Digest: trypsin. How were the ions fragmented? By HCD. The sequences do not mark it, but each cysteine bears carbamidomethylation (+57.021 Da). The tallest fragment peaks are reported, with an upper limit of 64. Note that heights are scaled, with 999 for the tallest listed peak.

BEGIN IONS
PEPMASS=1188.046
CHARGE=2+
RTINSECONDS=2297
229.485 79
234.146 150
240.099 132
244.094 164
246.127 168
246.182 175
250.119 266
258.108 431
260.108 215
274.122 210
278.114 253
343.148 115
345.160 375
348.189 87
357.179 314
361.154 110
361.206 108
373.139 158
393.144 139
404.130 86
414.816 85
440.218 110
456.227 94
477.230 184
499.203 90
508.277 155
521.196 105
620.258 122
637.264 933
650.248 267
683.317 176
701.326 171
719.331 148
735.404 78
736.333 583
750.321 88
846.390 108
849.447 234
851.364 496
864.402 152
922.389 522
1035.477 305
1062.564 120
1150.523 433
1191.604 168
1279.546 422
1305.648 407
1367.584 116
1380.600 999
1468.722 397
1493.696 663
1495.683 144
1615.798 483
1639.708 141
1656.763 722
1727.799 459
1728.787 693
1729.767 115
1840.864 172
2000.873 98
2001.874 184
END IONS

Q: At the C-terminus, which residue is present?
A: Lysine, symbol K.

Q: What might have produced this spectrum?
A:
  SSTVCLAYLTEDIADVCNESK | very strong, 99%

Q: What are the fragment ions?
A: 234.15 (y2), 244.09 (int(NE)), 246.13 (int(CL-28)), 258.11 (b3-18), 260.11 (int(VC)), 274.12 (int(CL)), 343.15 (int(TVC-18)), 345.16 (int(CLA)), 357.18 (b4-18), 361.15 (int(TVC)), 477.23 (y4), 637.26 (y5), 701.33 (b7-18), 719.33 (b7), 736.33 (y6), 851.36 (y7), 864.40 (y15^2), 922.39 (y8), 1035.48 (y9), 1150.52 (y10), 1279.55 (y11), 1380.60 (y12), 1493.70 (y13), 1639.71 (y14-17), 1656.76 (y14), 1727.80 (y15), 1840.86 (y16), 2000.87 (y17), 2001.87 (y17 M+1)

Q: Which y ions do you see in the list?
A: y2, y4, y5, y6, y7, y8, y9, y10, y11, y12, y13, y14, y15, y16 and y17.

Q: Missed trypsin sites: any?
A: None were missed.

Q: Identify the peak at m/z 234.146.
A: m/z 234.146 is labelled y2, which refers to the last 2 residues (SK), charge 1+.

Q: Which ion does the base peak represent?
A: Peak at m/z 1380.600, assigned y12: the last 12 residues (TEDIADVCNESK), charge 1+.